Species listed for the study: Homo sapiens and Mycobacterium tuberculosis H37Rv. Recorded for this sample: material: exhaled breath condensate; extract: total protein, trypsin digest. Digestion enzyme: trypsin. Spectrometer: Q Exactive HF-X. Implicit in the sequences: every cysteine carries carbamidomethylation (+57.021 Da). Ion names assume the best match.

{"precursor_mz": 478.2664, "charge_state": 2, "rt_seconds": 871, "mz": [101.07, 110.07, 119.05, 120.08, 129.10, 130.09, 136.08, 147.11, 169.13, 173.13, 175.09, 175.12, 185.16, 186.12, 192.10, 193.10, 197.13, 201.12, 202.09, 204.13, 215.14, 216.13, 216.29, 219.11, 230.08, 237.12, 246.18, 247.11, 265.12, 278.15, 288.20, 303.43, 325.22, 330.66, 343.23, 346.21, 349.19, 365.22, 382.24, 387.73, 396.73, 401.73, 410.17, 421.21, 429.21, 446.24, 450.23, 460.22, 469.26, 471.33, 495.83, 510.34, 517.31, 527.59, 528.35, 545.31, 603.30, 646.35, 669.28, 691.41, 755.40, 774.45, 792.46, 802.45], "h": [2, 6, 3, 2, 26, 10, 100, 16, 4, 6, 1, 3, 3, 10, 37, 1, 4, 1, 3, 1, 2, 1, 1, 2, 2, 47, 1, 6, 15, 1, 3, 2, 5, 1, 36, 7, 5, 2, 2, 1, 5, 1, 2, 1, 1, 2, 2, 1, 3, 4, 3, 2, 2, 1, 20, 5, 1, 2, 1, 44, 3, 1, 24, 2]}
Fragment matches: y1 at 147.11 | y2 at 246.18 | y3 at 343.23 | y4 at 471.33 | y5 at 528.35 | y6 at 691.41 | y6²⁺ at 346.21 | y7 at 792.46 | y7²⁺ at 396.73 | b2 at 265.12 | y1-H2O at 129.10 | y1-NH3 at 130.09 | y3-H2O at 325.22 | y7-H2O at 774.45 | y7-H2O²⁺ at 387.73 | b2-H2O at 247.11 | b3-H2O at 410.17 | a2 at 237.12 | precursor-H2O²⁺ at 469.26 | int(PV-CO) at 169.13 | int(GK) at 186.12 | int(PV) at 197.13 | int(YGK) at 349.19 | int(GKPV) at 382.24 | int(YGKP) at 446.24 | int(TYGK) at 450.23 | imm(Y) at 136.08
Proposed peptide: YTYGKPVK
Estimated confidence: confident, 99%
Theoretical neutral mass: 954.5175 Da | Bond coverage: 7 of 7